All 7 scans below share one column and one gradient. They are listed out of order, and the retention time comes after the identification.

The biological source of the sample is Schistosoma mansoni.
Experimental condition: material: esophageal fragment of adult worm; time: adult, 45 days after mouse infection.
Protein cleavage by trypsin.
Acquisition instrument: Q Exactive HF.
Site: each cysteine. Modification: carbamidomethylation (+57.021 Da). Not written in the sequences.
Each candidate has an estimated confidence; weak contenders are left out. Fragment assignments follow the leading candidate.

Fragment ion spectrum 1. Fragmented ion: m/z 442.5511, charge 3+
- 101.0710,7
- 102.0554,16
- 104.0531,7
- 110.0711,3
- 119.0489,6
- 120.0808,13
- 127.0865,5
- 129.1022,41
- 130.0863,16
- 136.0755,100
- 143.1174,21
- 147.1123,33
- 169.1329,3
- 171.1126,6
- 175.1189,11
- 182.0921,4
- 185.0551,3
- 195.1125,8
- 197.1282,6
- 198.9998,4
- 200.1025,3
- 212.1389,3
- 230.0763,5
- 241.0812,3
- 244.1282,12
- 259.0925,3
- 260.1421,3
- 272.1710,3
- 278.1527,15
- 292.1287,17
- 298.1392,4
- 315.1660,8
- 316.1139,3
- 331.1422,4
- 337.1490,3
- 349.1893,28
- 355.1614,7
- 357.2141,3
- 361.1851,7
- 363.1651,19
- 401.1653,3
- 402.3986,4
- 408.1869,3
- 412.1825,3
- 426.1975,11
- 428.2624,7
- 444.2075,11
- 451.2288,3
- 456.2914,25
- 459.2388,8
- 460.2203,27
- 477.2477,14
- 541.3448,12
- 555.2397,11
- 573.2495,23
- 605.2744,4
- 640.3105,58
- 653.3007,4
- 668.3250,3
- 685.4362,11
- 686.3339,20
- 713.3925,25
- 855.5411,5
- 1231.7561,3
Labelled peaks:
* 147.11 = y1
* 278.15 = y2
* 349.19 = y3
* 477.25 = y4
* 640.31 = y5
* 244.13 = b2
* 315.17 = b3
* 444.21 = b4
* 573.25 = b5
* 686.33 = b6
* 129.10 = y1-H2O
* 130.09 = y1-NH3
* 260.14 = y2-H2O
* 459.24 = y4-H2O
* 460.22 = y4-NH3
* 298.14 = b3-NH3
* 426.20 = b4-H2O
* 555.24 = b5-H2O
* 668.33 = b6-H2O
* 200.10 = internal QA
* 241.08 = internal EE-H2O
* 259.09 = internal EE
* 292.13 = internal YQ
* 316.11 = internal DAE
* 331.14 = internal QAM
* 363.17 = internal YQA
* 101.07 = imm. Q
* 102.06 = imm. E
* 104.05 = imm. M
* 136.08 = imm. Y
Potential peptides:
1. KDAEELYQAMK 0.99
Retention time: 37.8 min

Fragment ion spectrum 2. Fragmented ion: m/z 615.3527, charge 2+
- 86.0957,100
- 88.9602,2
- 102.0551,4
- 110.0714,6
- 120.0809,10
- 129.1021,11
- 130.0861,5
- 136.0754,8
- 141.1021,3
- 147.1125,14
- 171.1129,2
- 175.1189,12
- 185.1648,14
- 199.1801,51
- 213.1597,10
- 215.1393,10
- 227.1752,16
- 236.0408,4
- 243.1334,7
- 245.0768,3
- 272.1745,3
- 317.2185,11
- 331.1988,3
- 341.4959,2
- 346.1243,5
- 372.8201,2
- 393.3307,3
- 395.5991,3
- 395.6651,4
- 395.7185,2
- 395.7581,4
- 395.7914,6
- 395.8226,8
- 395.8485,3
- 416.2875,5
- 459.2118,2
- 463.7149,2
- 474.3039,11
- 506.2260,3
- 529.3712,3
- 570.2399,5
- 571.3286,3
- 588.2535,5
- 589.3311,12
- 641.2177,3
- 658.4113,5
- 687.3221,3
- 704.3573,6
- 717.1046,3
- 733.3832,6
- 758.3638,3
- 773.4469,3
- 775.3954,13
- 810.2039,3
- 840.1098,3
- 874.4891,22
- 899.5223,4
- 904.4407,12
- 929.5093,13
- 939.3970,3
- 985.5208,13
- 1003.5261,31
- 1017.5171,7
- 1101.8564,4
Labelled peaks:
* 147.11 = y1
* 317.22 = y3
* 416.29 = y4
* 529.37 = y5
* 658.41 = y6
* 773.45 = y7
* 874.49 = y8
* 1003.53 = y9
* 227.18 = b2
* 129.10 = y1-H2O
* 130.09 = y1-NH3
* 985.52 = y9-H2O
* 199.18 = a2
* 171.11 = internal VA
* 185.16 = internal IV-CO
* 213.16 = internal IV
* 215.14 = internal LE-CO
* 243.13 = internal LE
* 245.08 = internal DE
* 346.12 = internal ETD
* 459.21 = internal LETD
* 86.10 = imm. L/I
* 102.06 = imm. E
Potential peptides:
1. LLETDEIVAVK 0.99
Retention time: 50.9 min

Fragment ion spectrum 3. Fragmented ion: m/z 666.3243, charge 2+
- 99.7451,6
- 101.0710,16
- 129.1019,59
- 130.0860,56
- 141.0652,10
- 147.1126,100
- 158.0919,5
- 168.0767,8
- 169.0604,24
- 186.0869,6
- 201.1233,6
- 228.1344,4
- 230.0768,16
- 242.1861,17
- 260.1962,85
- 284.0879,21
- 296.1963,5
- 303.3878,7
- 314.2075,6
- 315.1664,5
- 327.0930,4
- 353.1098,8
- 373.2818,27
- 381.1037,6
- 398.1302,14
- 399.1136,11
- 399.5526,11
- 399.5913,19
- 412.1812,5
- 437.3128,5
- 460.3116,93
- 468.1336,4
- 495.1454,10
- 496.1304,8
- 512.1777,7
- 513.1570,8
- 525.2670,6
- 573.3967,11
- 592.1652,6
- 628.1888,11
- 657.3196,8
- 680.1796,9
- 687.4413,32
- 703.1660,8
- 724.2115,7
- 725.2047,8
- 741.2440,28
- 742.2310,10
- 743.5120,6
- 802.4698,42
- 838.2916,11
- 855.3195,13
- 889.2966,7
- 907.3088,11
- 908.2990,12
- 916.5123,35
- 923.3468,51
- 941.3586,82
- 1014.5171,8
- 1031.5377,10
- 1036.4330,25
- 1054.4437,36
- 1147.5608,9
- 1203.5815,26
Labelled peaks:
* 147.11 = y1
* 260.20 = y2
* 373.28 = y3
* 460.31 = y4
* 573.40 = y5
* 687.44 = y6
* 802.47 = y7
* 916.51 = y8
* 1031.54 = y9
* 1203.58 = y11
* 186.09 = b2
* 129.10 = y1-H2O
* 130.09 = y1-NH3
* 242.19 = y2-H2O
* 1014.52 = y9-NH3
* 168.08 = b2-H2O
* 169.06 = b2-NH3
* 284.09 = b3-NH3
* 398.13 = b4-H2O
* 399.11 = b4-NH3
* 512.18 = b5-H2O
* 513.16 = b5-NH3
* 628.19 = b6-NH3
* 741.24 = b7-H2O
* 742.23 = b7-NH3
* 855.32 = b8-NH3
* 941.36 = b9-H2O
* 1054.44 = b10-H2O
* 101.07 = a1
* 158.09 = a2
* 657.32 = prec-H2O++
* 201.12 = internal LS
* 228.13 = internal NL
* 230.08 = internal DN
* 296.20 = internal LSI-H2O
* 314.21 = internal LSI
* 315.17 = internal NLS
Potential peptides:
1. QGDDNDNLSILK 0.99
Retention time: 45.3 min

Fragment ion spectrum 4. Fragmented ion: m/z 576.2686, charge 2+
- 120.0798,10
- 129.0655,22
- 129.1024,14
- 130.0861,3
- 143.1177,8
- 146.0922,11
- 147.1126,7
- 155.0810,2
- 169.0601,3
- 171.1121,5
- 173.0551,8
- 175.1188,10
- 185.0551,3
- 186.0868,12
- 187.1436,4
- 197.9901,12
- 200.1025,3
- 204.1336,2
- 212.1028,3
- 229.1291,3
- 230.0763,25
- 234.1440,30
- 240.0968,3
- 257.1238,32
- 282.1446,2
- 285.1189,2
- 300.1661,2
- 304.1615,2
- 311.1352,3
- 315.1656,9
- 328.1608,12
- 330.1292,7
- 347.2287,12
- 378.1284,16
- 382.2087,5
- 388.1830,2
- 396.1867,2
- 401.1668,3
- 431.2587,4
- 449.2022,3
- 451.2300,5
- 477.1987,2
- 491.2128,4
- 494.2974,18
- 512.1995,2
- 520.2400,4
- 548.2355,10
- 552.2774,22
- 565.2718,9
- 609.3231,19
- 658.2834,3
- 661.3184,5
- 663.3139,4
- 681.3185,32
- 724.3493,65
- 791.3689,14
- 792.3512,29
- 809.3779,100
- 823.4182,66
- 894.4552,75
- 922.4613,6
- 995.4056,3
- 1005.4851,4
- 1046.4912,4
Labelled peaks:
* 175.12 = y1
* 304.16 = y2
* 451.23 = y3
* 552.28 = y4
* 681.32 = y5
* 809.38 = y6
* 922.46 = y7
* 173.06 = b2
* 230.08 = b3
* 663.31 = y5-H2O
* 791.37 = y6-H2O
* 792.35 = y6-NH3
* 396.19 = y6-H2O++
* 120.08 = imm. F
Potential peptides:
1. DGGIQETFER 0.99
Probable second peptide in the scan: AGQAVDDFISK, 2+, precursor 575.79. Ions: b2 129.07, y1 147.11, y2 234.14, b3 257.12, b4 328.16, y3 347.23, y4 494.30, y5 609.32, y6 724.35, y7 823.42, y8 894.46
Retention time: 41.8 min

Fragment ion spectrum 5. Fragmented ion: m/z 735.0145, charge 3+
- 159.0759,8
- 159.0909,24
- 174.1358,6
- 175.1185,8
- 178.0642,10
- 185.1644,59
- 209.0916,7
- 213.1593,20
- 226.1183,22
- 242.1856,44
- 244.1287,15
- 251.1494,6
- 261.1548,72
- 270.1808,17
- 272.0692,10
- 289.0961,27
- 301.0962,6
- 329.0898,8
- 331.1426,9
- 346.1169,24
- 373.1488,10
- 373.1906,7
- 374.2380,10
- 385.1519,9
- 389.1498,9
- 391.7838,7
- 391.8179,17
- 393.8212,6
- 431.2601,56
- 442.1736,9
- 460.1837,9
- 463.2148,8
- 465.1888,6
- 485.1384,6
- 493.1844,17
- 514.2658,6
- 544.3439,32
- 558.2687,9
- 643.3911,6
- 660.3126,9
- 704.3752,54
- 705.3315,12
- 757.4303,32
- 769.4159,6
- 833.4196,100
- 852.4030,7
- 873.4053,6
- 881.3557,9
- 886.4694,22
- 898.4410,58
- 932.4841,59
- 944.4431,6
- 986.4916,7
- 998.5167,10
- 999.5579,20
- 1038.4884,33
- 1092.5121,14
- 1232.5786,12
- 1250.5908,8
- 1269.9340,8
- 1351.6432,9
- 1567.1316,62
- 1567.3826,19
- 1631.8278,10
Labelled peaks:
* 261.15 = y2
* 374.24 = y3
* 431.26 = y4
* 544.34 = y5
* 704.38 = y6
* 833.42 = y7
* 932.48 = y8
* 1092.51 = y9
* 1250.59 = y11
* 1351.64 = y12
* 213.16 = b2
* 373.19 = b3
* 558.27 = b5
* 705.33 = b6
* 852.40 = b7
* 244.13 = y2-NH3
* 1232.58 = y11-H2O
* 185.16 = a2
* 159.08 = internal TG
* 289.10 = internal CQ
* 331.14 = internal CLG
* 346.12 = internal CQG
* 389.15 = internal CVE
* 460.18 = internal ECLG
* 493.18 = internal CQGF
Potential peptides:
1. LVCQGFFTGTCVECLGINK 0.99
Retention time: 66.1 min

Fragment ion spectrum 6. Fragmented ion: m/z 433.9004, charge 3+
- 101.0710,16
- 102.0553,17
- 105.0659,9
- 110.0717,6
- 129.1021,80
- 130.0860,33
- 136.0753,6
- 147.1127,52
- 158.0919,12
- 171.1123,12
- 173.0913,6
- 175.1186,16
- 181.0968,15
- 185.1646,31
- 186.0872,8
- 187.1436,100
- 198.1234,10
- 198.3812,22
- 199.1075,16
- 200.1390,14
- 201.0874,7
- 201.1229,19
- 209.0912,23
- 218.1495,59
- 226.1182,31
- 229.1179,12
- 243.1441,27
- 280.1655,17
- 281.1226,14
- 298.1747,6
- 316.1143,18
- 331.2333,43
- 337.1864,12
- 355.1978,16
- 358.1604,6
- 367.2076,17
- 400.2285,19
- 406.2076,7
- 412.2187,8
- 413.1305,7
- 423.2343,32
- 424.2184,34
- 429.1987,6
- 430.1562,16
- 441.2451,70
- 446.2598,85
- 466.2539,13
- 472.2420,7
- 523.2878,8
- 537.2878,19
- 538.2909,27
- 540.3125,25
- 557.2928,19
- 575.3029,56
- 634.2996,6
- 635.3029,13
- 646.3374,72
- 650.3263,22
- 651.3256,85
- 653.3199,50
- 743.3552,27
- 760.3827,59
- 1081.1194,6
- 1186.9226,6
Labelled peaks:
* 147.11 = y1
* 218.15 = y2
* 331.23 = y3
* 446.26 = y4
* 575.30 = y5
* 646.34 = y6
* 760.38 = y7
* 243.14 = b2
* 441.25 = b4
* 540.31 = b5
* 129.10 = y1-H2O
* 130.09 = y1-NH3
* 200.14 = y2-H2O
* 201.12 = y2-NH3
* 557.29 = y5-H2O
* 743.36 = y7-NH3
* 472.24 = y9-NH3++
* 226.12 = b2-NH3
* 423.23 = b4-H2O
* 424.22 = b4-NH3
* 523.29 = b5-NH3
* 158.09 = internal NA-CO
* 171.11 = internal PT-CO
* 173.09 = internal AE-CO
* 181.10 = internal PT-H2O
* 186.09 = internal NA
* 199.11 = internal PT
* 201.09 = internal AE
* 229.12 = internal DL
* 280.17 = internal PTV-H2O
* 298.17 = internal PTV
* 316.11 = internal AED
* 358.16 = internal EDL
* 412.22 = internal PTVN
* 429.20 = internal AEDL
* 430.16 = internal NAED
* 102.06 = imm. E
Potential peptides:
1. NKPTVNAEDLAK 0.99
Retention time: 27.2 min

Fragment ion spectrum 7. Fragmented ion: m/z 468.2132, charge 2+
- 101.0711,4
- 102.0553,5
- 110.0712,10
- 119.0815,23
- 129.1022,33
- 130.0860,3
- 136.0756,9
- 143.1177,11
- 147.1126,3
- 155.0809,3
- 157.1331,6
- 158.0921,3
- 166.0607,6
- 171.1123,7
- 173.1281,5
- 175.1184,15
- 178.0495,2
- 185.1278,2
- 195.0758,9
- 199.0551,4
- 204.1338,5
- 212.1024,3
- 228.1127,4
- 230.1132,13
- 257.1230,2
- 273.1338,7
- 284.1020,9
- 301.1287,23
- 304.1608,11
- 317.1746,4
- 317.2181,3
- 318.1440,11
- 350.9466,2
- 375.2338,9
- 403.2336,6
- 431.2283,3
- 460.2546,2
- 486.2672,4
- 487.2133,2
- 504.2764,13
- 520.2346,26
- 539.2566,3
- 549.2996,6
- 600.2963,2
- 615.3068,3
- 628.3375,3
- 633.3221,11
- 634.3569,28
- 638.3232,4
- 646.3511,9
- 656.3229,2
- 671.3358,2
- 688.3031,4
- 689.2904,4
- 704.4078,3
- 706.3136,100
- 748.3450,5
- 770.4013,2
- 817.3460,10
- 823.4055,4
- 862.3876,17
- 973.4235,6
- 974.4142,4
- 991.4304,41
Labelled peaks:
* 175.12 = y1
* 304.16 = y2
* 520.23 = y4
* 706.31 = y5
* 230.11 = b2
* 158.09 = y1-NH3
* 688.30 = y5-H2O
* 689.29 = y5-NH3
* 817.35 = y6-NH3
* 212.10 = b2-H2O
* 101.07 = imm. Q
* 102.06 = imm. E
Potential peptides:
1. TQWSEER 0.99
Probable second peptide in the scan: VAIKENDEETVR, 3+, precursor 468.24. Ions: b2 171.11, y3 375.23, y4 504.28, y5 633.32, y6 748.35, b7 770.40, y7 862.39, y8 991.43
Retention time: 24.3 min